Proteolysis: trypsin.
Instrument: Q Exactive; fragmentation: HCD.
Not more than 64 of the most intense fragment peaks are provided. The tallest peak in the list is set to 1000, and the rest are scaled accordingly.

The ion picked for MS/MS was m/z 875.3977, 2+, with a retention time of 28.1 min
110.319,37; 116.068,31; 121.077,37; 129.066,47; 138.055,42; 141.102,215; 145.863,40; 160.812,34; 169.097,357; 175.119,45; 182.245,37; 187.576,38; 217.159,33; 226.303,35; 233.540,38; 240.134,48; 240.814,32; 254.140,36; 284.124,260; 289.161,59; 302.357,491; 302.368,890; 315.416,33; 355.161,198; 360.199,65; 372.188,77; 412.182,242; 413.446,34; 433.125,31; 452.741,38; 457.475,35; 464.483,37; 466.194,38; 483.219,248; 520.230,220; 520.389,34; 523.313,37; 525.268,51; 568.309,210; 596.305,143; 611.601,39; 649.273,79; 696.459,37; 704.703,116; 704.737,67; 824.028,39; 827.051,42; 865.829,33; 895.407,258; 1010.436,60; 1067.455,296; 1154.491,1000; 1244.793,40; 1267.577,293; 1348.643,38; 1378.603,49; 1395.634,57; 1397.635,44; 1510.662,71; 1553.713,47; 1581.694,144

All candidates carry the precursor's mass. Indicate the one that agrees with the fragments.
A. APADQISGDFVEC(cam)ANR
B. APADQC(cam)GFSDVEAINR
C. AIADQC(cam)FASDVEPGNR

The answer is APADQISGDFVEC(cam)ANR, option A. Counting the matched b and y ions gives 18 for A, 10 for B and 2 for C.

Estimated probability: 99%
Interpreted peaks:
141.102 → a2
169.097 → b2
175.119 → y1
240.134 → b3
284.124 → internal PAD
289.161 → y2
355.161 → b4
360.199 → y3
412.182 → internal PADQ
466.194 → b5-NH3
483.219 → b5
520.230 → y4
525.268 → internal PADQI
568.309 → a6
596.305 → b6
649.273 → y5
895.407 → y7
1010.436 → y8
1067.455 → y9
1154.491 → y10
1267.577 → y11
1378.603 → y12-NH3
1395.634 → y12
1510.662 → y13
1581.694 → y14